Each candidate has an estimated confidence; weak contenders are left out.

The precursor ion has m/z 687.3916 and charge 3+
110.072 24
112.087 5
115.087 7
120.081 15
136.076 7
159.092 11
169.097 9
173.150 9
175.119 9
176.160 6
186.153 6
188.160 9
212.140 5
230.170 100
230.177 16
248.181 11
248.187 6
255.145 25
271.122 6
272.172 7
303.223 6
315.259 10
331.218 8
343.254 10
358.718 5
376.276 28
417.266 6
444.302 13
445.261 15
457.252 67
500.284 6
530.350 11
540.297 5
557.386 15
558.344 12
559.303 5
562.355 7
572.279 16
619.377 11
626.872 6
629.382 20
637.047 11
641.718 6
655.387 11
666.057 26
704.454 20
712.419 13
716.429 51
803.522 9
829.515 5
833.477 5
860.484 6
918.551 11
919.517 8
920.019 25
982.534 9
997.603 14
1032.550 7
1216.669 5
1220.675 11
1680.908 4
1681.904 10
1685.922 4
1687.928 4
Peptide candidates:
* [+229.1629]-TNLAMM[+15.9949]RPALPGWK[+229.1629] (0.55)
* [+229.1629]-TNLAM[+15.9949]MRPALPGWK[+229.1629] (0.45)
Same sequence; the site is what is uncertain.
Precursor neutral mass: 2059.153 Da
Fragment matches, assuming the first: 112.087 imm. R-NH3, 159.092 imm. W, 230.170 intact tag, 303.223 a1, 331.218 b1, 358.718 y4 2+, 376.276 y1, 417.266 a2, 445.261 b2, 530.350 a3, 558.344 b3, 562.355 y2, 619.377 y3, 629.382 b4, 666.057 prec-CH4SO 3+, 716.429 y4, 829.515 y5, 997.603 y7

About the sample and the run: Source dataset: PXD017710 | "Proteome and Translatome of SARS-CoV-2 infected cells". The sample was obtained from Homo sapiens. Experimental condition: run type: fraction series; material: cells; fraction: 8. Protease used: trypsin. For these measurements the instrument was Q Exactive HF and fragmentation was done by HCD.